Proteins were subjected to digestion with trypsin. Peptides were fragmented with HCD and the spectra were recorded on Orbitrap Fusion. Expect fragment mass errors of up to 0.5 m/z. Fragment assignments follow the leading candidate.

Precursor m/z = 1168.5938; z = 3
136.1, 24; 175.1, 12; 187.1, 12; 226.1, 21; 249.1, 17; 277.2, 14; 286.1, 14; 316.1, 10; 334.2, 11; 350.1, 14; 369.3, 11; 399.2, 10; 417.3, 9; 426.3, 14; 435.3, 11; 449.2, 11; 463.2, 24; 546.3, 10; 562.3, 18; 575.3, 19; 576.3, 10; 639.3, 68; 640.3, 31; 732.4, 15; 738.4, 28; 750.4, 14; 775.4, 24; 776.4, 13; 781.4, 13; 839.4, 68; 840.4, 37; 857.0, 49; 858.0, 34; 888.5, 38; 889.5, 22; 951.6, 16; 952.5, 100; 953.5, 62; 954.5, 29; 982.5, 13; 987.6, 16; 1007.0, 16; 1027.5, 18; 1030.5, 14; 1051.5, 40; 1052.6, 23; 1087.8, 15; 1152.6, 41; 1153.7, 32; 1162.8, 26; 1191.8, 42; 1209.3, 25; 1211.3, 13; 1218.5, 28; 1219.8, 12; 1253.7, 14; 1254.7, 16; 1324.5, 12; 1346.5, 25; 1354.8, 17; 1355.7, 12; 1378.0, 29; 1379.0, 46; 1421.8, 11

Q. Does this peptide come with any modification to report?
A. Yes, list oxidation on M28.

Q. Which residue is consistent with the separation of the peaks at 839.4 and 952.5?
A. The observed gap, 113.1, agrees with the residue mass of leucine or isoleucine (L/I), 113.1.

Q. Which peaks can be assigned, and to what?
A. {"136.1": "immonium Y", "175.1": "y1", "249.1": "a2", "277.2": "b2", "316.1": "b3-H2O", "334.2": "b3", "463.2": "b4", "562.3": "b5", "639.3": "y5", "640.3": "y5 isotope", "732.4": "b7-H2O", "738.4": "y6", "750.4": "b7", "839.4": "y7", "840.4": "y7 isotope", "952.5": "y8", "953.5": "y8 isotope", "1051.5": "y9", "1052.6": "y9 isotope", "1152.6": "y10", "1153.7": "y10 isotope", "1162.8": "precursor-H2O 3+", "1253.7": "y11", "1354.8": "y12", "1355.7": "y12 isotope", "1378.0": "y24 2+"}

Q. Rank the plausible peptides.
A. LYGEVTSPLYPKPYPSDLETTTVITVPM(+15.99)GYR
Probability: 0.99